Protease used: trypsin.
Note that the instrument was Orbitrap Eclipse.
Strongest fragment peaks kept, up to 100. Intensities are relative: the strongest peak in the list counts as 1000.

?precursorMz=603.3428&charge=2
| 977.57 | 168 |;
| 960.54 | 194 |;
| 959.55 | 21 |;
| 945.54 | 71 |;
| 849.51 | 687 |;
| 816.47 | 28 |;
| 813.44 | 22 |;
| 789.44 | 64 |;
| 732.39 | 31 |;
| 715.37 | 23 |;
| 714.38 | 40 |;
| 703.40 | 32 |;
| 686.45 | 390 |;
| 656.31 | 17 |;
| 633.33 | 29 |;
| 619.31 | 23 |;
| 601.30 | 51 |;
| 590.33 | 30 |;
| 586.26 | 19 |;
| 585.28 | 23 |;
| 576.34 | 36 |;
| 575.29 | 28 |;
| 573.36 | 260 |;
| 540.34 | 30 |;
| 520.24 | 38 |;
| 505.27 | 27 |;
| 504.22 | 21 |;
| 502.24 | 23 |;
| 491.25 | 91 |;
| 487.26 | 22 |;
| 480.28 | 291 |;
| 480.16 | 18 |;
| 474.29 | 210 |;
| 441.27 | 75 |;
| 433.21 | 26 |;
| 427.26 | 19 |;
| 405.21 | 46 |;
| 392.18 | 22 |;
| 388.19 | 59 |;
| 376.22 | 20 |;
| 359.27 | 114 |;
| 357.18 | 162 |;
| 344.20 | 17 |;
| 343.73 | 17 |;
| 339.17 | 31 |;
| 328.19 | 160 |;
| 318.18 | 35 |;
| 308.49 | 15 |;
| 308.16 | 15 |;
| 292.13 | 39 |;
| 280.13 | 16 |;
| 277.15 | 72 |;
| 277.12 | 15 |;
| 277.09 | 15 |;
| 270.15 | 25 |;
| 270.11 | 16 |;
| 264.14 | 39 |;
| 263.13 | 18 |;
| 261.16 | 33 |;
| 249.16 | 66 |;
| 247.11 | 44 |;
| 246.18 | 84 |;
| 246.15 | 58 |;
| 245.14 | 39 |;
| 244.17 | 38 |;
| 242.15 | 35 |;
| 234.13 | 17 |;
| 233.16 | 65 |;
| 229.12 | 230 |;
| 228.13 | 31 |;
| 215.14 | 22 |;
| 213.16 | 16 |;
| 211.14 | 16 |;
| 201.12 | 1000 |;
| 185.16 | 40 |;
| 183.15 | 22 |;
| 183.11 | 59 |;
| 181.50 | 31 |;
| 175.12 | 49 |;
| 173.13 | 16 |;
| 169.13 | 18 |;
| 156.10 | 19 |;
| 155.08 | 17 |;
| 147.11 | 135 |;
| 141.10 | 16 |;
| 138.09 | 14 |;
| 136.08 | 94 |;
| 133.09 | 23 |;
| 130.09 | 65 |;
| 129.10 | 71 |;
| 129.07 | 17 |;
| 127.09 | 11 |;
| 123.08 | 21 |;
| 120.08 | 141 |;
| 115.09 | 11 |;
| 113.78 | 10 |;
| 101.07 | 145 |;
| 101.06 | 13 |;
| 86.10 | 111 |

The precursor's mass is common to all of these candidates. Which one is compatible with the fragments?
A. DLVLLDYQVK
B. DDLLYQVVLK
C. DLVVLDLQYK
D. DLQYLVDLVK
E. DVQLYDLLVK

D. Matched b and y ions stand at 6 for A, 2 for B, 6 for C, 14 for D and 4 for E.

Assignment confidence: 99%
Peak identities: 147.11 is y1, 246.18 is y2, 359.27 is y3, 474.29 is y4, 573.36 is y5, 686.45 is y6, 343.73 is y6++, 849.51 is y7, 977.57 is y8, 229.12 is b2, 357.18 is b3, 520.24 is b4, 633.33 is b5, 732.39 is b6, 129.10 is y1-H2O, 130.09 is y1-NH3, 960.54 is y8-NH3, 480.28 is y8-H2O++, 339.17 is b3-H2O, 714.38 is b6-H2O, 715.37 is b6-NH3, 201.12 is a2, 185.16 is int LV-CO, 213.16 is int LV, 242.15 is int LQ, 249.16 is int YL-CO, 264.14 is int QY-CO, 277.15 is int YL, 292.13 is int QY, 328.19 is int LVD, 376.22 is int YLV, 405.21 is int LQY, 427.26 is int VDLV, 441.27 is int LVDL, 491.25 is int YLVD, 86.10 is immonium L/I, 101.07 is immonium Q, 136.08 is immonium Y